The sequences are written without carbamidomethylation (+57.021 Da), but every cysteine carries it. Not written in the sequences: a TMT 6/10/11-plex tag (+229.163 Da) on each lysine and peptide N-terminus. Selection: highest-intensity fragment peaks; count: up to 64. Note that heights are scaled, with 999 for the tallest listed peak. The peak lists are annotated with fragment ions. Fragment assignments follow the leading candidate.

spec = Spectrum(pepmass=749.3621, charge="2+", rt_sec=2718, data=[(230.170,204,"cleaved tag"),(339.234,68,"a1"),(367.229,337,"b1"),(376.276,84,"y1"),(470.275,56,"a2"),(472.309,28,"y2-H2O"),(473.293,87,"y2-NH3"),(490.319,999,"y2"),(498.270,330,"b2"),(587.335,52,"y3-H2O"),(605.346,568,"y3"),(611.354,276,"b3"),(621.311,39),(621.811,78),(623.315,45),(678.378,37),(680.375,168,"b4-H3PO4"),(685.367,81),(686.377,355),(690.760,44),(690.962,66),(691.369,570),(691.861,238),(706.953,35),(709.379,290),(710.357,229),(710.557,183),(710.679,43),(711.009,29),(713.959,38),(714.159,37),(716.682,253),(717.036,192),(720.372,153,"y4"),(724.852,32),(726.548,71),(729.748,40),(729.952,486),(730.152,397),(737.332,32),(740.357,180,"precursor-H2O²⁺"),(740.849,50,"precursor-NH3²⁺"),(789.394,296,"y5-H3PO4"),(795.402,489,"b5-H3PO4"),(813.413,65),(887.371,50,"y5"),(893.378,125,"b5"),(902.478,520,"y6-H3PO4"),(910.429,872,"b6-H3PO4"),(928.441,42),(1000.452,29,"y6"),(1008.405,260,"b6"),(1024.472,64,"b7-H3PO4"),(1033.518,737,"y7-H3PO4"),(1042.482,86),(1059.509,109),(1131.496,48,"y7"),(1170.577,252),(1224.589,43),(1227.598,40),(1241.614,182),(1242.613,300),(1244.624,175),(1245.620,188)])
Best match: HMLS(+79.97)DDNK (99%)
Modifications: phosphorylation on S4
Calculated monoisotopic mass: 1496.7100 Da
Mass error: -0.3 ppm
Intensity explained: 57%
Species: Plasmodium falciparum
Order not shown by the fragments: none

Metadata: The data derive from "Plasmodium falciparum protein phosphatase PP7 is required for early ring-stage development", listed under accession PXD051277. The sample is from Plasmodium falciparum 3D7. Recorded for this sample: strain: 3D7 DiCre PP7-HA:loxP; material: schizonts (saponin-lysed parasite pellet); medium: RPMI 1640 with Albumax II in human erythrocytes; extract: SMOAC phosphopeptide enrichment, basic reversed-phase fractionation; tmt channels: vehicle (DMSO) vs rapamycin-induced PP7 disruption, 5 each; fraction: fraction 4. Digestion was done with trypsin. Fragment spectra were generated by CID and measured on Orbitrap Eclipse.